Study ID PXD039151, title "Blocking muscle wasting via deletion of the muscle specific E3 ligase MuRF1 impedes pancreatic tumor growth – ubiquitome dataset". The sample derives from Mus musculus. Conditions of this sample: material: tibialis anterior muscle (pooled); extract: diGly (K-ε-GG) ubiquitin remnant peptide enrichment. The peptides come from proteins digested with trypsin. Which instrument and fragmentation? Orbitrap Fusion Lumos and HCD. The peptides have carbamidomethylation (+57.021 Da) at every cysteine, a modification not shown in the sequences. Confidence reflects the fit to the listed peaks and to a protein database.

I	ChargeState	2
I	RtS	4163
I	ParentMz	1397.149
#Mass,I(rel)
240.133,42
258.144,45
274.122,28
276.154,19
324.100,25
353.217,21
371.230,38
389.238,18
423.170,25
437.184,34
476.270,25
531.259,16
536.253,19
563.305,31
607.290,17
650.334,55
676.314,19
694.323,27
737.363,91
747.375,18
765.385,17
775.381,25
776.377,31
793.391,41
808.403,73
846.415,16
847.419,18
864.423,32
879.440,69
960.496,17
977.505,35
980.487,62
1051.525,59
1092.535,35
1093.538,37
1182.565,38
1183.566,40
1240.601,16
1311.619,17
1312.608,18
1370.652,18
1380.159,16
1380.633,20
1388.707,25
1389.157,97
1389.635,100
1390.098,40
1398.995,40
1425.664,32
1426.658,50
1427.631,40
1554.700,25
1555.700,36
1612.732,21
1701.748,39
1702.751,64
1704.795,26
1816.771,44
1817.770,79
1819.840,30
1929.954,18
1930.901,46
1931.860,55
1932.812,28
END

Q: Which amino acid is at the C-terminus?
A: Residue: lysine (K).

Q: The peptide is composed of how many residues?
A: Its length is 25 residues.

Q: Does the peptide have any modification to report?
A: None.

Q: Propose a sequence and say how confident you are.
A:
- EKLCYVALDFENEMATAASSSSLEK [99%]

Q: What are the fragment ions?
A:
ion	m/z
y7	737.363
y17 13C	1817.770
y8	808.403
y9	879.440
y16 13C	1702.751
y10	980.487
y11	1051.525
y6	650.334
y14 13C	1426.658
b2	258.144
y17	1816.771
b2-H2O	240.133
b6	793.391
y12 13C	1183.566
y16	1701.748
b3	371.230
y12	1182.565
b9 13C	1093.538
y15 13C	1555.700
b8	977.505
b9	1092.535
int LCY	437.184
b7	864.423
y14	1425.664
y5	563.305
int LC	274.122
b5	694.323
y15	1554.700
y4	476.270
int CY	324.100
int CYV	423.170
b6-H2O	775.381
b3-H2O	353.217
y2	276.154
b5-H2O	676.314
int LCYV	536.253
y3	389.238
b8-NH3	960.496
y13	1311.619
b4	531.259
b7-H2O	846.415

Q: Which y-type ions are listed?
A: y2, y3, y4, y5, y6, y7, y8, y9, y10, y11, y12, y13, y14, y15, y16 and y17.

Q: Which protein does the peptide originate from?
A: Actin, alpha skeletal muscle (Acta1, P68134), residues 216 to 240 (not unique: other genes encoding it, 4).

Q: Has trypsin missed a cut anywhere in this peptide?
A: The count is 1, after K2.